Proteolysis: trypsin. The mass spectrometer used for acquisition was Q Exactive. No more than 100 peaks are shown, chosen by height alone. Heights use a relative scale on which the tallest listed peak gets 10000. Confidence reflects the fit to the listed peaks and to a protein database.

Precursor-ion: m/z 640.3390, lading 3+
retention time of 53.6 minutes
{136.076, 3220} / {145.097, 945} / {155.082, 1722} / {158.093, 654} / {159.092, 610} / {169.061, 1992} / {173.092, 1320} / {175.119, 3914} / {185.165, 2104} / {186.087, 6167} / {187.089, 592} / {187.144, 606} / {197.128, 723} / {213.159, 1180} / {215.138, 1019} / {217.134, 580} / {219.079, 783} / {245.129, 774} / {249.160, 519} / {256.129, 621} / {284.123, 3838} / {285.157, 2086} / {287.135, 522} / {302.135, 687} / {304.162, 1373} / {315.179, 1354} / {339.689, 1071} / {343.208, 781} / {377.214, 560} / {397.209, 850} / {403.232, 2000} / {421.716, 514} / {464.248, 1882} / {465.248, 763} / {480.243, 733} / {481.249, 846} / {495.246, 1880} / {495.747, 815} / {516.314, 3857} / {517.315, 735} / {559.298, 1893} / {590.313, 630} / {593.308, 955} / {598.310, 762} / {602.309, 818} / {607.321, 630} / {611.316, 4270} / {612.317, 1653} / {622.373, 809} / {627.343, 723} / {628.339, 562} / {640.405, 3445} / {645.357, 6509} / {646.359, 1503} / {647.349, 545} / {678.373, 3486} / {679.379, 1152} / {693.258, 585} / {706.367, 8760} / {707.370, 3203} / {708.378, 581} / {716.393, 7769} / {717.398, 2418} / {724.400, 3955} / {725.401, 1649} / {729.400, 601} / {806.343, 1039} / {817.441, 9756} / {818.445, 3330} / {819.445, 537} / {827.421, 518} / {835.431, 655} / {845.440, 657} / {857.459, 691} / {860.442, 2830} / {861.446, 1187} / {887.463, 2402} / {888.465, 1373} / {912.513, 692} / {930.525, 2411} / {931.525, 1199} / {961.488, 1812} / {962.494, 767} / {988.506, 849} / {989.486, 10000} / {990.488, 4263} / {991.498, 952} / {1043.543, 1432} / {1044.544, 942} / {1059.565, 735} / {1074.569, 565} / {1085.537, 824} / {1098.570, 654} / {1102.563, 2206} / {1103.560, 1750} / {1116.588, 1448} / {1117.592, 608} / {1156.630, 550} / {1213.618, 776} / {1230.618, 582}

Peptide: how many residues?
Residue count: 17.

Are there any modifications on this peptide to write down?
No, nothing to report.

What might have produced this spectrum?
TGRPFFPGELTAELVER (confidence 0.99)

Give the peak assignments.
175.119: y1
304.162: y2
403.232: y3
516.314: y4
645.357: y5
716.393: y6
817.441: y7
930.525: y8
1059.565: y9
1116.588: y10
607.321: y11++
315.179: b3
158.093: b3++
559.298: b5
706.367: b6
860.442: b8
989.486: b9
495.246: b9++
1102.563: b10
602.309: b11++
287.135: y2-NH3
627.343: y5-H2O
912.513: y8-H2O
1098.570: y10-H2O
421.716: b8-H2O++
1085.537: b10-NH3
593.308: b11-H2O++
678.373: a6
961.488: a9
1074.569: a10
145.097: int(TA-CO)
155.082: int(PG)
173.092: int(TA)
185.165: int(LV-CO)
187.144: int(LT-CO)
197.128: int(LT-H2O)
213.159: int(LV)
215.138: int(LT)
217.134: int(PF-CO)
245.129: int(PF)
284.123: int(PGE)
302.135: int(TAE)
397.209: int(PGEL)
495.747: b9++ M+1
517.315: y4 M+1
646.359: y5 M+1
679.379: a6 M+1
707.370: b6 M+1
708.378: b6 M+2
717.398: y6 M+1
818.445: y7 M+1
819.445: y7 M+2
861.446: b8 M+1
931.525: y8 M+1
962.494: a9 M+1
990.488: b9 M+1
991.498: b9 M+2
1103.560: b10 M+1
1117.592: y10 M+1

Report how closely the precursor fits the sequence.
Taking 640.3389 as the calculated m/z, the error equals +0.2 ppm.

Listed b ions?
b3, b5, b6, b8, b9, b10 and b11.

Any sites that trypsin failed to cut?
No missed cleavages.

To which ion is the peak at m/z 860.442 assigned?
m/z 860.442 = b8; the first 8 residues (TGRPFFPG), charge 1+.